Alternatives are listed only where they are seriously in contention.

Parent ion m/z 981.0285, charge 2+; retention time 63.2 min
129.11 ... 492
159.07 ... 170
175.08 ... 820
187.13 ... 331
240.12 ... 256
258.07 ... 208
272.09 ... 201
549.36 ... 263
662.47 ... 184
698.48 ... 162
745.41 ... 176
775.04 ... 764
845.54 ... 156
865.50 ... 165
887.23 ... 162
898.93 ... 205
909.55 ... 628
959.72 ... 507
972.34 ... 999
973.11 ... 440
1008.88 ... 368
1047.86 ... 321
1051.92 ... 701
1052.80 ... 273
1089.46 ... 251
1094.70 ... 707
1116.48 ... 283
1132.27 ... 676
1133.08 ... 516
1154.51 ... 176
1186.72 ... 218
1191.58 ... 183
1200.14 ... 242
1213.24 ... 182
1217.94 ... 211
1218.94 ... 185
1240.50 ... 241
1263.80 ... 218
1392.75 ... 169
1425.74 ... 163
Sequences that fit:
1. AVLEREFNNLLITGTDR [very strong, 99%]
PTMs: none; Chemical formula: C85H141N25O28; Calculated monoisotopic mass: 1960.0378 Da; Error: +2.4 ppm; Intensity explained: 38%; Bonds covered: 9 of 16; Neutral mass: 1960.042 Da; Order not fixed by the main ion series: A1-E4, N9-L10, T13-D16
Peak identities:
- 175.08: y(1)
- 272.09: y(2)-H2O
- 549.36: y(5)
- 662.47: y(6)
- 698.48: b(6)
- 775.04: y(13)^2
- 845.54: b(7)
- 887.23: y(15)-H2O^2
- 959.72: b(8)
- 972.34: p-H2O^2
- 1116.48: y(10)
- 1186.72: b(10)
- 1263.80: y(11)
- 1392.75: y(12)

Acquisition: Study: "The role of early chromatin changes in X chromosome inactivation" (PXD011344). The sample is from Mus musculus. Conditions of this sample: strain: TX1072 female embryonic stem cell line or derived clone; material: embryonic stem cell nuclear extract; extract: anti-FLAG immunoprecipitation, on-bead digest. Peptides were produced with trypsin as the protease. Fragmentation was carried out by HCD, with Orbitrap Fusion as the instrument. Expect fragment mass errors of up to 0.5 m/z.